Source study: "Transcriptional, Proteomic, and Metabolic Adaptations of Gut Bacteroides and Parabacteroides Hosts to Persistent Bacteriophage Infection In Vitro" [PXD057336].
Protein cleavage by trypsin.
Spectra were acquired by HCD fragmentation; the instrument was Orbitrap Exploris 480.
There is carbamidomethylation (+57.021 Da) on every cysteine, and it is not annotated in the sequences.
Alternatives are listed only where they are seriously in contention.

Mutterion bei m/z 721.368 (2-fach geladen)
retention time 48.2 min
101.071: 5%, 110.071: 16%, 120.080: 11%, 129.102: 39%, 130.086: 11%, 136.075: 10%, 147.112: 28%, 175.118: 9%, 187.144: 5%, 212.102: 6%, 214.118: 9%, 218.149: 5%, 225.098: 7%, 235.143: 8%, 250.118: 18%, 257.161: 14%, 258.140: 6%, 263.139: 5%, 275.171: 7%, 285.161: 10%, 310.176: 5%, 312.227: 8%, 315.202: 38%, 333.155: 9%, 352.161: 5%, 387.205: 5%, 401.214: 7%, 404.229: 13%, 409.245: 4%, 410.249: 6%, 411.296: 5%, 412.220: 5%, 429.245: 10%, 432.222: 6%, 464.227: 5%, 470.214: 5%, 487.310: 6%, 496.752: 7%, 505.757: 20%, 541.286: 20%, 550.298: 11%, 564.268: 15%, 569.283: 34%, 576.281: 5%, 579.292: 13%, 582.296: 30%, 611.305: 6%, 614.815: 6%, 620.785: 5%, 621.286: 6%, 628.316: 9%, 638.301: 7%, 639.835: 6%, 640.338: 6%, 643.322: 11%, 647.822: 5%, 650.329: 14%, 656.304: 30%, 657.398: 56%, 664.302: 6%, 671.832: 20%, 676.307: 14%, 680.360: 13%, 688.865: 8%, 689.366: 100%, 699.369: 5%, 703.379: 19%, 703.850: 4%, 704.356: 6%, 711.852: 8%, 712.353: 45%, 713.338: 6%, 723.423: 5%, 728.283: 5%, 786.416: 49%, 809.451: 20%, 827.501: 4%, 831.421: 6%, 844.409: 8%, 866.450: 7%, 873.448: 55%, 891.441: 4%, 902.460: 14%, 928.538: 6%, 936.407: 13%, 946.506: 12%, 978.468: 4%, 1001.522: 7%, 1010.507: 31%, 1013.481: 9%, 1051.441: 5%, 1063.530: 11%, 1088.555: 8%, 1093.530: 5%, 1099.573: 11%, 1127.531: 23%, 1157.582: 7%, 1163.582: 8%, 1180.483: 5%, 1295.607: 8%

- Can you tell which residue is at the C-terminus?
  K = lysine.

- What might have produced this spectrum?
  #1 VGGAFHSPLM[Oxidation]NPAK 99%

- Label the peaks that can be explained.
  147.112 is y1 | 218.149 is y2 | 315.202 is y3 | 429.245 is y4 | 576.281 is y5 | 689.366 is y6 | 786.416 is y7 | 873.448 is y8 | 1010.507 is y9 | 505.757 is y9++ | 1157.582 is y10 | 579.292 is y10++ | 614.815 is y11++ | 643.322 is y12++ | 671.832 is y13++ | 214.118 is b3 | 432.222 is b5 | 569.283 is b6 | 866.450 is b9 | 1013.481 is b10 | 1127.531 is b11 | 564.268 is b11++ | 130.086 is y1-NH3 | 412.220 is y4-NH3 | 809.451 is y8-CH4SO | 946.506 is y9-CH4SO | 496.752 is y9-H2O++ | 639.835 is y13-CH4SO++ | 638.301 is b7-H2O | 1063.530 is b11-CH4SO | 129.102 is a2 | 404.229 is a5 | 541.286 is a6 | 212.102 is int. NP | 225.098 is int. HS | 333.155 is int. GGAF | 110.071 is immonium H | 120.080 is immonium F | 640.338 is y13-CH4SO++ iso1

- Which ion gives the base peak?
  m/z 689.366 corresponds to y6, i.e. the last 6 residues (LMNPAK), charge 1+.